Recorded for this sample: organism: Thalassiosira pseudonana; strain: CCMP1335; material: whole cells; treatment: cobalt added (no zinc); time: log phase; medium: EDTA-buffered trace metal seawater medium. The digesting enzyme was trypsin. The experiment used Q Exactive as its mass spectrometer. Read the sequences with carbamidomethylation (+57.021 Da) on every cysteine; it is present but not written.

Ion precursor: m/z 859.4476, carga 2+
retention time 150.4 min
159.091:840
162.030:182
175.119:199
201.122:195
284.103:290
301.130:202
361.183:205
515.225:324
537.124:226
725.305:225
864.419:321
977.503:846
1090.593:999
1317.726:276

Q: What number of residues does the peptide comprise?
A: Residue count: 14.

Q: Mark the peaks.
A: 175.119 = y1 | 361.183 = y3 | 864.419 = y7 | 977.503 = y8 | 1090.593 = y9 | 1317.726 = y11 | 515.225 = b4 | 301.130 = WN internal | 159.091 = imm W

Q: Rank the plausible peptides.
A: {"DVWNILLQLFDEGR": "99%"}

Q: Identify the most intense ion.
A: m/z 1090.593 is y9: the last 9 residues (LLQLFDEGR), charge 1+.

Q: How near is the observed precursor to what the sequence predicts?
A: Calculated m/z: 859.4490; error: -1.7 ppm.

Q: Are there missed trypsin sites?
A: It has none.